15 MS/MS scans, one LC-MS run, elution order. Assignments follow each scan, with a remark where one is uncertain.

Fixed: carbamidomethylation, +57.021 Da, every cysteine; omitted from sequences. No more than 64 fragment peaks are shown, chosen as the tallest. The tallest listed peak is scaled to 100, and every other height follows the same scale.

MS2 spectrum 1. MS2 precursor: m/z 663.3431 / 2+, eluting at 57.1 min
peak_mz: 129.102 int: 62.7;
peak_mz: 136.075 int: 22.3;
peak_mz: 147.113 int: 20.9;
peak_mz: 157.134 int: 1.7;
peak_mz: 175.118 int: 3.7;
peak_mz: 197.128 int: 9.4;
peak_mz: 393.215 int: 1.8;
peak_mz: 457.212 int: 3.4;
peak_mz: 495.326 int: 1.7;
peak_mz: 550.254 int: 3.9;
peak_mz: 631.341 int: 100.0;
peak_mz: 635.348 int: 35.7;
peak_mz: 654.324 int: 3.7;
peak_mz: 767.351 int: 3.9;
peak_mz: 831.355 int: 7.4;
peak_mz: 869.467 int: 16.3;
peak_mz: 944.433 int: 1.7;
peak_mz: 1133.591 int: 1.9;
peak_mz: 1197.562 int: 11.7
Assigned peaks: y1 +K (147.113), y3 +YM(ox) (457.212), y7 (831.355), y8 +I (944.433), y11 +GPV (1197.562), b5 (495.326), b9 (869.467), y1-H2O (129.102), y7-CH4SO (767.351), p-CH4SO 2+ (631.341), p-H2O 2+ (654.324), immonium Y (136.075)
Candidate: KGPVIASTDYM(ox)K (confidence 90%)

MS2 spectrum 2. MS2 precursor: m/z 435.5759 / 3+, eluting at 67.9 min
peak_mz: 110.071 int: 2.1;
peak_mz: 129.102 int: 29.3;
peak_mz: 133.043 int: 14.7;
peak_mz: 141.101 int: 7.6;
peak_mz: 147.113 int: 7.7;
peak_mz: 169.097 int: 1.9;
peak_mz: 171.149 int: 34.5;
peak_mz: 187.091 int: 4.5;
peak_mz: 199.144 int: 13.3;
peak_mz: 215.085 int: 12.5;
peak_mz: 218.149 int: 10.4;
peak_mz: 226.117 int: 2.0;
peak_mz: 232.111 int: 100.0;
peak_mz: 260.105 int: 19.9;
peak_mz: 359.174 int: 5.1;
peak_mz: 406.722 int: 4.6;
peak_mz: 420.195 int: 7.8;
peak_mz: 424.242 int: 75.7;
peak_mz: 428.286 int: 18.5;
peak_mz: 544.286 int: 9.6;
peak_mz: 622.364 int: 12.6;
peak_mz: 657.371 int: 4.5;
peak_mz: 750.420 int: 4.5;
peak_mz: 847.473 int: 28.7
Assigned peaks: y1 +K (147.113), y2 +A (218.149), y4 +PL (428.286), y6 +GH (622.364), y7 +Q (750.420), y8 +P (847.473), y8 2+ (424.242), b2 +CV (260.105), b3 +V (359.174), b10 2+ (544.286), y1-H2O (129.102), a1 (133.043), a2 (232.111), int. VV-CO (171.149), int. VV (199.144), int. PQ (226.117), int. PQGH (420.195), immonium H (110.071)
Candidate: CVVVPQGHPLAK (confidence 99%)

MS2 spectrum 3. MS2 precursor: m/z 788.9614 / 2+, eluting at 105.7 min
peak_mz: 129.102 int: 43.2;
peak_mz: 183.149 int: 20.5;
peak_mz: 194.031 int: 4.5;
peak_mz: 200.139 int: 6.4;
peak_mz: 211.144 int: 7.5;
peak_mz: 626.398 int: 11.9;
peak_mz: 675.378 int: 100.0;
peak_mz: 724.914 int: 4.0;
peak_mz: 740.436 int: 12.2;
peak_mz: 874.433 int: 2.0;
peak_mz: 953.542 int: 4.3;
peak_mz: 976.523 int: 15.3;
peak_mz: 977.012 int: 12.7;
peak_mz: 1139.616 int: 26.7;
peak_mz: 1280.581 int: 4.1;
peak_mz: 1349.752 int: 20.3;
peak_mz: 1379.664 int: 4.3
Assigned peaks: y6 (626.398), y7 +N (740.436), y9 +NV (953.542), y11 +GE (1139.616), y13 +PI (1349.752), y13 2+ (675.378), y14 2+ +V (724.914), b2-NH3 (211.144)
Candidate: KVPIGENVNPAVIAR (confidence 90%)

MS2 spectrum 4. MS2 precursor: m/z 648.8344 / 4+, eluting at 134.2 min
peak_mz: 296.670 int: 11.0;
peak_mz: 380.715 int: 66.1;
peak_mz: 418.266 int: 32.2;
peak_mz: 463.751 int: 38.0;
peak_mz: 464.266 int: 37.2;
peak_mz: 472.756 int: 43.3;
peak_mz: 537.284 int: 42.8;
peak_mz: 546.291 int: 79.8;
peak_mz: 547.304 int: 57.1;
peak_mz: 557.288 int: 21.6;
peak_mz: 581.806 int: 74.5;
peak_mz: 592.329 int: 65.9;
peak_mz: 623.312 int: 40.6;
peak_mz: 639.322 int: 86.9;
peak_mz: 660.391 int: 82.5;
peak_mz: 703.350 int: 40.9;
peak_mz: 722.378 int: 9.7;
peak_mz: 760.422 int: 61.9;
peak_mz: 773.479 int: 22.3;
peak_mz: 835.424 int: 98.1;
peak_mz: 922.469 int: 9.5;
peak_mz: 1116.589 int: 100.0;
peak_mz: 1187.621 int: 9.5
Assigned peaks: y4 (418.266), y5 +E (547.304), y6 +L (660.391), y7 +L (773.479), y11 (1116.589), y12 +A (1187.621), b4 (464.266), b5 +Q (592.329), b5 2+ (296.670), b7 +PA (760.422), b7 2+ (380.715), b9 2+ +PS (472.756), b10 2+ +F (546.291), b11 2+ +A (581.806), b12 2+ +D (639.322), b13 2+ +Q (703.350), b9-H2O 2+ (463.751), b10-H2O 2+ (537.284)
Candidate: RGIHQPAPSFADQAGGNDLLETGIK (confidence 99%)

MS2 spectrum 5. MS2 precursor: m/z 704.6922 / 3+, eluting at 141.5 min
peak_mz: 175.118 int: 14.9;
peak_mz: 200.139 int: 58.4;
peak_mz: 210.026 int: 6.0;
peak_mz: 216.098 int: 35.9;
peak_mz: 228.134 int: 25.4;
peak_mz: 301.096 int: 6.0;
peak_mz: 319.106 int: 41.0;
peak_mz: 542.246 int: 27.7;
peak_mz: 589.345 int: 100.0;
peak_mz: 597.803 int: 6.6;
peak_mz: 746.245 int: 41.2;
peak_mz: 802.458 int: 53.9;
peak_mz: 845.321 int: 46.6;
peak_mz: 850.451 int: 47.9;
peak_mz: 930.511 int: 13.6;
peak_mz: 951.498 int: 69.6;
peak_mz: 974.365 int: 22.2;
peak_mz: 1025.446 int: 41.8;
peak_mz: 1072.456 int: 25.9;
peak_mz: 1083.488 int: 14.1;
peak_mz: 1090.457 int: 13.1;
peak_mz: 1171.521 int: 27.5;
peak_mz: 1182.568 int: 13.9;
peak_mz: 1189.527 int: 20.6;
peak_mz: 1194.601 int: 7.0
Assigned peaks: y1 +R (175.118), y5 (589.345), y7 +VN (802.458), y8 +Q (930.511), b3 +CSA (319.106), b10 (1083.488), b10 2+ (542.246), b11 +V (1182.568), b3-H2O (301.096)
Candidate: CSAITGHQLDVQVNPAFVR (confidence 80%); else CSAITGHQIDVQVNPAFVR (confidence 10%)
I/L variants: identical fragment masses.

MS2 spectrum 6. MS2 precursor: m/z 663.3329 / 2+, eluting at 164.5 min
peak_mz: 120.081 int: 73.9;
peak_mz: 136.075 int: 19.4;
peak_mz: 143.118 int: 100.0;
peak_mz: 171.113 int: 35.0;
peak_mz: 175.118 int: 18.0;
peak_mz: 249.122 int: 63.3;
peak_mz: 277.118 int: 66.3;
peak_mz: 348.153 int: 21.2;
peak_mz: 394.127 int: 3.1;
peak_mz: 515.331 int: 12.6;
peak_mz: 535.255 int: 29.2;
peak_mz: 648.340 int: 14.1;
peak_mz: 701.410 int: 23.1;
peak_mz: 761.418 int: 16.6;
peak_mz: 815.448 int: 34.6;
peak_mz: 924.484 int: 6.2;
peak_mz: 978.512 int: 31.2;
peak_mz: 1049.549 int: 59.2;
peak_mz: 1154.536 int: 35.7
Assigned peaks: y1 +R (175.118), y4 +QVI (515.331), y5 +W (701.410), y6 +N (815.448), y7 +Y (978.512), y8 +A (1049.549), b2 +FE (277.118), b3 +A (348.153), a2 (249.122), immonium F (120.081), immonium Y (136.075)
Candidate: FEAYNWQVIR (confidence 99%)

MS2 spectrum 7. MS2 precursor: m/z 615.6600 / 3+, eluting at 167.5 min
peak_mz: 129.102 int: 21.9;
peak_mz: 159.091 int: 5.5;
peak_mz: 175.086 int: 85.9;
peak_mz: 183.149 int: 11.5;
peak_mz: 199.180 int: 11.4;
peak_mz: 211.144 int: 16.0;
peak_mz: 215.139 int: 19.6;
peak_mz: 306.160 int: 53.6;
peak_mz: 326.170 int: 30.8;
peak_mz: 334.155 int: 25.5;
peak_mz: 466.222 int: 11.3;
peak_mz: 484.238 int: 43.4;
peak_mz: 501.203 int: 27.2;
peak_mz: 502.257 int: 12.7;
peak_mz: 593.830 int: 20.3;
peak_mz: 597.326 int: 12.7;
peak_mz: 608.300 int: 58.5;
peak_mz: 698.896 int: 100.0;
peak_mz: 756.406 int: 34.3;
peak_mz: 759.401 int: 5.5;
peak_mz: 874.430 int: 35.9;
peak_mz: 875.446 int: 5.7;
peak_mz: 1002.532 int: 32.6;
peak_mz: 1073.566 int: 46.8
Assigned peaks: y7 (759.401), y8 +D (874.430), y9 +K (1002.532), y10 +A (1073.566), y11 2+ +L (593.830), y13 2+ +PL (698.896), y14 2+ +D (756.406), b2 +FW (334.155), a2 (306.160), int. PL-CO (183.149), int. PL (211.144), int. DPL (326.170), immonium W (159.091)
Candidate: FWDPLLAKDTNGALQR (confidence 90%)

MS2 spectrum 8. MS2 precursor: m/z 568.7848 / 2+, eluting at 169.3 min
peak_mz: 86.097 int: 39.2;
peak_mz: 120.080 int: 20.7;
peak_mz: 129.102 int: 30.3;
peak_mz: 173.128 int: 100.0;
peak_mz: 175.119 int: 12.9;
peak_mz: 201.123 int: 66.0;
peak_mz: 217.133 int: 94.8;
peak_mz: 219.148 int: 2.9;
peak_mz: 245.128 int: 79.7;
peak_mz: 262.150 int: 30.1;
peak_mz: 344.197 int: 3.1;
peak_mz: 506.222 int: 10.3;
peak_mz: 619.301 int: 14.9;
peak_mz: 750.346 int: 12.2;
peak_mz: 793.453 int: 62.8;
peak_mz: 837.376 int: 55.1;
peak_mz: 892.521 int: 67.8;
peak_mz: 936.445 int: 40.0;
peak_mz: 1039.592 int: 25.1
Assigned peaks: y1 +R (175.119), y2 +S (262.150), y4 +ED (506.222), y5 +I (619.301), y6 +M (750.346), y7 +S (837.376), y8 +V (936.445), b2 +SI (201.123), y2-NH3 (245.128), a2 (173.128), immonium L/I (86.097)
Candidate: SIVSMIEDSR (confidence 99%)

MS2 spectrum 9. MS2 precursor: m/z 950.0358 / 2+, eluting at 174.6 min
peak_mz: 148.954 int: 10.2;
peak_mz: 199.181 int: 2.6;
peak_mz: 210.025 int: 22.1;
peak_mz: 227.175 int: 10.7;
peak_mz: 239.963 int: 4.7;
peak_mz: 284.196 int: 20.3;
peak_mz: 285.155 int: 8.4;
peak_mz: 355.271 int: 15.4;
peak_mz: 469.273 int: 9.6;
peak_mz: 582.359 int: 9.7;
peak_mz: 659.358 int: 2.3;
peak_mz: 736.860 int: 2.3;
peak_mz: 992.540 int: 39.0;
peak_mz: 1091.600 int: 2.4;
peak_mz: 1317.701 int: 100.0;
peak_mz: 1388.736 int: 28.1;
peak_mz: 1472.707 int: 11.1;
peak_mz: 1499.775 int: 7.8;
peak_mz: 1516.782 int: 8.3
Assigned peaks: y9 (992.540), y12 +PEV (1317.701), y12 2+ (659.358), y13 +A (1388.736), y14 +Q (1516.782), b2 +LL (227.175), b3 +G (284.196), b6 +VQA (582.359), b11 (1091.600), y14-NH3 (1499.775), a2 (199.181), int. GVQ (285.155)
Candidate: LLGVQAPEVPSFASLKDK (confidence 90%)

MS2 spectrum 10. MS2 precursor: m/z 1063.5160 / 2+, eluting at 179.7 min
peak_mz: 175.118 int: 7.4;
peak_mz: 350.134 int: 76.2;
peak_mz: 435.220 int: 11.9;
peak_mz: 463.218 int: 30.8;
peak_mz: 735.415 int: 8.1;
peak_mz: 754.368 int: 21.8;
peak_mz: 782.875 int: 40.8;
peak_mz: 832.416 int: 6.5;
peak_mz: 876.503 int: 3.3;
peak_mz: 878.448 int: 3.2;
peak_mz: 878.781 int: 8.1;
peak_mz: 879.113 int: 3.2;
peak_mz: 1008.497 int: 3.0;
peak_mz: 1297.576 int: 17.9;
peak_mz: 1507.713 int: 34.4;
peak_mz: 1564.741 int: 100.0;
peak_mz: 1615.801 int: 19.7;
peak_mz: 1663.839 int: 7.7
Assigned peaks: y1 +R (175.118), y6 (735.415), y9 +TGD (1008.497), y11 +CE (1297.576), y13 +PI (1507.713), y13 2+ (754.368), y14 +G (1564.741), y14 2+ (782.875), y15 +V (1663.839), y15 2+ (832.416), b3 +AYD (350.134), b4 +L (463.218), a4 (435.220)
Candidate: AYDLVGPICETGDFLGKDR (confidence 90%)

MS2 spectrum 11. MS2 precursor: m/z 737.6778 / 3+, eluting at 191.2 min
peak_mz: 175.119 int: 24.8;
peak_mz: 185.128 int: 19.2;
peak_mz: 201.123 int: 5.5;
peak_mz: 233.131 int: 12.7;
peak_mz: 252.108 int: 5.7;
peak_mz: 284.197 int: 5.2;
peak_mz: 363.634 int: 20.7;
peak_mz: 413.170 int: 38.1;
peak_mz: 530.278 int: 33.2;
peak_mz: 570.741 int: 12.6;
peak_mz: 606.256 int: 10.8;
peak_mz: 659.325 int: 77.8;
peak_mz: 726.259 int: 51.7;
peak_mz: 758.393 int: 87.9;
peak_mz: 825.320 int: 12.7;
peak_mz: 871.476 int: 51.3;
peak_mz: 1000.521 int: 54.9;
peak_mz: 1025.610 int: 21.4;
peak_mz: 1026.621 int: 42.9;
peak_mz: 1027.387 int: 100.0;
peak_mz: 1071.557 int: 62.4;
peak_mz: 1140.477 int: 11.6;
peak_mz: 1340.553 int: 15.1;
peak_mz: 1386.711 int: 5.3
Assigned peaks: y1 +R (175.119), y4 +FAH (530.278), y5 +E (659.325), y6 +V (758.393), y7 +L (871.476), y8 +E (1000.521), y9 +A (1071.557), y12 +SDI (1386.711), b2 +HN (252.108), b6 (726.259), b6 2+ (363.634), b7 +V (825.320), b7 2+ (413.170), b9 +SD (1027.387), b10 +I (1140.477), b10 2+ (570.741), b11 2+ +A (606.256), b12 +E (1340.553), int. IA (185.128)
Candidate: HNACNEVSDIAELVEFAHR (confidence 99%)

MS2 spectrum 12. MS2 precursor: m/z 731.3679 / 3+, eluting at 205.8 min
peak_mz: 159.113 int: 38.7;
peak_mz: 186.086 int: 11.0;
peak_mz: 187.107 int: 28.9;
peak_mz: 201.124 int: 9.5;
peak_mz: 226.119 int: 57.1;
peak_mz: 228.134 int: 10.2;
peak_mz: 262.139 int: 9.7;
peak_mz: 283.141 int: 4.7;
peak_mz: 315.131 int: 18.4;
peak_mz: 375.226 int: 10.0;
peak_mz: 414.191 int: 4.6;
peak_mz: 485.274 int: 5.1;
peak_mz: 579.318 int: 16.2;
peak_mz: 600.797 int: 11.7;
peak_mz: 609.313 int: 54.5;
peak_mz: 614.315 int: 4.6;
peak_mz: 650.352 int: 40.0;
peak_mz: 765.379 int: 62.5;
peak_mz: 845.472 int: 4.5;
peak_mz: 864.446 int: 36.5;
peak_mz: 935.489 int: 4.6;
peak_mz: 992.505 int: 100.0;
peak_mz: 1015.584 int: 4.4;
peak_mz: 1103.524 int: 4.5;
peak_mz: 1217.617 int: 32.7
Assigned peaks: y2 +DK (262.139), y3 +L (375.226), y5 +GF (579.318), y6 +A (650.352), y7 +D (765.379), y8 +V (864.446), y9 +A (935.489), y10 +G (992.505), y12 +PQ (1217.617), y12 2+ (609.313), b2 +SV (187.107), b5 +INA (485.274), b6 +E (614.315), y12-NH3 2+ (600.797), a2 (159.113), int. NA (186.086), int. PQ (226.119), int. IN (228.134), int. PQG (283.141), int. NAE (315.131)
Candidate: SVINAEVFDPQGAVDAGFLDK (confidence 99%)

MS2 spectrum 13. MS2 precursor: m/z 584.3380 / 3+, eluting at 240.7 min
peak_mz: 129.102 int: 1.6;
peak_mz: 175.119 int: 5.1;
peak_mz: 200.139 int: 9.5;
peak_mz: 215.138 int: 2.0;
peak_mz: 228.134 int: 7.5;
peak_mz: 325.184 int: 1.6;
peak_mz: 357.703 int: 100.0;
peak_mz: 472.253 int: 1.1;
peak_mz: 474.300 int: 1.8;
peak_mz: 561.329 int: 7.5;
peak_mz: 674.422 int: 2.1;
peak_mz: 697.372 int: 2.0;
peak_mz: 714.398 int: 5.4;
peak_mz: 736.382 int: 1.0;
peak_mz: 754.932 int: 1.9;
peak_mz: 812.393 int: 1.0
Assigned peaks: y1 +R (175.119), y4 +VIS (474.300), y5 +S (561.329), y6 +I (674.422), y14 2+ (754.932), a2 (215.138)
Candidate: ELPPAEEVLVISVISR (confidence 90%)

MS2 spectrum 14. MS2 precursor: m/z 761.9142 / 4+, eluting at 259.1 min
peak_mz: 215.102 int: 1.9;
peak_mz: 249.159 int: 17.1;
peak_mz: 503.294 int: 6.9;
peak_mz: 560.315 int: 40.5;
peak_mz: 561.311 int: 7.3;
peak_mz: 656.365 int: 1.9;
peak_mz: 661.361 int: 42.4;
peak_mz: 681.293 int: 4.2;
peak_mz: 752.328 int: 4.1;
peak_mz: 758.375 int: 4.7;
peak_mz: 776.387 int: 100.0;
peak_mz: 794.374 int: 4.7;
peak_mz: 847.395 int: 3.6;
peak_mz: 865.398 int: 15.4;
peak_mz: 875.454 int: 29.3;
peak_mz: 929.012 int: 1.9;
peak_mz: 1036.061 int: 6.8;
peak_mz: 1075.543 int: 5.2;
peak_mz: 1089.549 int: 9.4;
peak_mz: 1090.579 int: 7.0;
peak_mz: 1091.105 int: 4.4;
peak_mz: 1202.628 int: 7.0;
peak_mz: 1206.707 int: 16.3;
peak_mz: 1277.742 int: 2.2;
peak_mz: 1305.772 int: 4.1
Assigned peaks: y4 (503.294), y5 +G (560.315), y6 +T (661.361), y7 +D (776.387), y8 +V (875.454), y10 +DV (1089.549), y11 +I (1202.628), y17 2+ (929.012), b6 (681.293), b7 +L (794.374), b10 +APL (1075.543), b19 2+ (1036.061), y7-H2O (758.375), b8-H2O (847.395), a2 (249.159), int. DV (215.102)
Candidate: LYGSMELAPLINLADKIIDVVDTGNTLR (confidence 90%)

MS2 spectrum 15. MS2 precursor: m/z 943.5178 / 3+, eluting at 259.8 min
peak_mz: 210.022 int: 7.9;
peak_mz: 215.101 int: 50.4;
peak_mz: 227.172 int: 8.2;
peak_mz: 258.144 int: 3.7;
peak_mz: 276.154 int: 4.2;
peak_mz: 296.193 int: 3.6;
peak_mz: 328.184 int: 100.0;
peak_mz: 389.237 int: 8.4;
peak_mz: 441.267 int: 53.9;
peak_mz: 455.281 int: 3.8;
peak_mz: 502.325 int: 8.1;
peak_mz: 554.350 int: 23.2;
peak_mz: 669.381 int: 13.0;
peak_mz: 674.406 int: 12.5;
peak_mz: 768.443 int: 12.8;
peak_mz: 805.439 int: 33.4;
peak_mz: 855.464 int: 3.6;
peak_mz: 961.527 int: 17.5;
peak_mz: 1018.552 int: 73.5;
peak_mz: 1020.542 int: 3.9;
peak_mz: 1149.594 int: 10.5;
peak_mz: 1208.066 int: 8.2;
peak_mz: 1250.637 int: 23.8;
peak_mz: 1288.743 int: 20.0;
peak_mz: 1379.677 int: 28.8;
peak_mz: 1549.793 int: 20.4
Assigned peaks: y2 +EK (276.154), y3 +I (389.237), y4 +L (502.325), y6 +TA (674.406), y7 +M (805.439), y9 +GV (961.527), y10 +G (1018.552), y11 +M (1149.594), y12 +T (1250.637), y13 +E (1379.677), y15 +GI (1549.793), b2 +DV (215.101), b3 +L (328.184), b4 +L (441.267), b5 +L (554.350), b6 +D (669.381), b7 +V (768.443), y2-H2O (258.144), int. LL (227.172), int. LLLD (455.281)
Candidate: DVLLLDVSPLTLGIETMGGVMTALIEK (confidence 99%)

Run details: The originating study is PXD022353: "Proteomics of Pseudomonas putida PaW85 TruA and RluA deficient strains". Species: Pseudomonas putida KT2440. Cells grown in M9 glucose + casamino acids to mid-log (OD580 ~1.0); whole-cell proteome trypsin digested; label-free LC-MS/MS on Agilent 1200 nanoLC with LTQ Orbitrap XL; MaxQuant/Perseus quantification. Cleaved with trypsin. Acquired on LTQ Orbitrap XL.